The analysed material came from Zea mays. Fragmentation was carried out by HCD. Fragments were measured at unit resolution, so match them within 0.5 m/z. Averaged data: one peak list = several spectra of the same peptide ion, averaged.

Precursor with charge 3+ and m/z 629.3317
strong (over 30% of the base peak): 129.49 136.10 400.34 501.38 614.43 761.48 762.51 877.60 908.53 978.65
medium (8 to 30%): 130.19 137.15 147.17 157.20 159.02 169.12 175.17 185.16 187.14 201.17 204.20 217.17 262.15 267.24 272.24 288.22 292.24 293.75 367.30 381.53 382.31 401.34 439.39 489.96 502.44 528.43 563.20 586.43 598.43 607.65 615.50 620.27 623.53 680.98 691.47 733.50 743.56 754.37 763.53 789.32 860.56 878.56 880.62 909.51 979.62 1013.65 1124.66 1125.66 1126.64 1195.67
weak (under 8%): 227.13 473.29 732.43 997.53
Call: SRQEIFFTDAYKPVGK (almost certain, 99%)
Modifications: none
Molecular formula: C87H132N22O25
Share of listed intensity explained: 69%
Bond coverage: 11 of 15
Protein match: Indole-3-acetaldehyde oxidase (AO2, O23888)
Residues: 562-577
What each peak is: 147.17: y1+ | 204.20: y2+ | 400.34: y4+ | 528.43: y5+ | 691.47: y6+ | 762.51: y7+ | 877.60: y8+ | 439.39: y8++ | 978.65: y9+ | 489.96: y9++ | 501.38: b4+ | 614.43: b5+ | 761.48: b6+ | 908.53: b7+ | 1124.66: b9+ | 1195.67: b10+ | 598.43: b10++ | 130.19: y1-NH3+ | 860.56: y8-NH3+ | 227.13: b2-NH3+ | 473.29: a4+ | 586.43: a5+ | 733.50: a6+ | 563.20: b9++ or y10++ | 623.53: parent-H2O+++ | 136.10: imm. Y | 401.34: y4+ isotope | 502.44: b4+ isotope | 615.50: b5+ isotope | 763.53: y7+ isotope | 878.56: y8+ isotope | 909.51: b7+ isotope | 979.62: y9+ isotope